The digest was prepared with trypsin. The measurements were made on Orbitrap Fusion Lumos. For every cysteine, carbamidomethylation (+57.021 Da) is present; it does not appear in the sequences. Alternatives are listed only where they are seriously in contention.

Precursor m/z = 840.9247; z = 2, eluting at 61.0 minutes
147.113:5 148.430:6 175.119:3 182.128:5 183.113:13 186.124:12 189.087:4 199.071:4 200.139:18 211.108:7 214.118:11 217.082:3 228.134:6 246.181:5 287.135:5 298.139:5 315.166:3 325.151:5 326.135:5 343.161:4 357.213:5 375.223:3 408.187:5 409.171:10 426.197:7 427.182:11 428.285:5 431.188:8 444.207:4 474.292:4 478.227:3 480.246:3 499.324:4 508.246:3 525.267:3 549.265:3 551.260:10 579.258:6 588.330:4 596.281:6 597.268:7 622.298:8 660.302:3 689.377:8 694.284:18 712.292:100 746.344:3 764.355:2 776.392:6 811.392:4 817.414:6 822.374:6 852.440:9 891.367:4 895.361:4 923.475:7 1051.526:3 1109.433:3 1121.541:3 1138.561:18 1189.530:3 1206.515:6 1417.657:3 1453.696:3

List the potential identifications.
QVDTVSQAYTNVEVK
Est. probability: 99%

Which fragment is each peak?
y(1) at 147.113, a(2) at 200.139, b(2)-NH3 at 211.108, b(2) at 228.134, y(2) at 246.181, internal SQA at 287.135, a(3) at 315.166, b(3)-H2O at 325.151, b(3)-NH3 at 326.135, b(3) at 343.161, y(3)-H2O at 357.213, y(3) at 375.223, b(4)-H2O at 426.197, b(4)-NH3 at 427.182, b(4) at 444.207, y(4) at 474.292, internal YTNV at 478.227, b(5)-H2O at 525.267, y(5) at 588.330, y(6) at 689.377, b(8)-H2O at 811.392, y(7) at 852.440, y(8) at 923.475, y(9) at 1051.526, y(10)-NH3 at 1121.541, y(10) at 1138.561, b(11)-H2O at 1189.530, b(13)-H2O at 1417.657, y(13) at 1453.696

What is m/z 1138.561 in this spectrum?
What appears at m/z 1138.561 is y(10), namely the last 10 residues (SQAYTNVEVK), charge 1+.